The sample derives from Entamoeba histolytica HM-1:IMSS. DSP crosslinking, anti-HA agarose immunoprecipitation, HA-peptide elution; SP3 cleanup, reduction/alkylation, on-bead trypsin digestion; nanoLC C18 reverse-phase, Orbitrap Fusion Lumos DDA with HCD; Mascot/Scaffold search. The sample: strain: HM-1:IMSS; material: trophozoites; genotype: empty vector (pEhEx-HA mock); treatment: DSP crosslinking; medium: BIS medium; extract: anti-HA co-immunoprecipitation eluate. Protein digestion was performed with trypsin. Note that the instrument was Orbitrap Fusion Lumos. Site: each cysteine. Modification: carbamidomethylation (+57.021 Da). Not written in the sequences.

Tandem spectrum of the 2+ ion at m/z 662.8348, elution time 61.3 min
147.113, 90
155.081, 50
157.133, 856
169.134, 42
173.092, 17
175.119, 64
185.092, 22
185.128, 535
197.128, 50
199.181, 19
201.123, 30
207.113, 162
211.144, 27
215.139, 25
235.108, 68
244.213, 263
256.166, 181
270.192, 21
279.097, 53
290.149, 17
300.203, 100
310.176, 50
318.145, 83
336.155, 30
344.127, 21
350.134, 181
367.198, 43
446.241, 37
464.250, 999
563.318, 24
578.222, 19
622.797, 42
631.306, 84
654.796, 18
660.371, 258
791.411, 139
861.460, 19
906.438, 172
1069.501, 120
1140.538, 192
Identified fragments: y4 = 464.250 | a2 = 157.133 | b2 = 185.128 | y6 = 660.371 | y10 = 1140.538 | int AYD = 350.134 | b3 = 256.166 | y8 = 906.438 | int AY-CO = 207.113 | y7 = 791.411 | y9 = 1069.501 | y1 = 147.113 | int PGY = 318.145 | int AY = 235.108 | int YD = 279.097 | int PV = 197.128 | int PG = 155.081 | y2 = 310.176 | y3 = 367.198 | int PV-CO = 169.134 | y4-H2O = 446.241 | y5 = 563.318 | int DMP = 344.127
Candidate: AIAYDMPVPGYK
Assignment confidence: 0.99
Formula: C62H93N13O17S
Bonds covered: 10 of 11
Precursor neutral mass: 1323.655 Da
Stretches of unproven order: A1-I2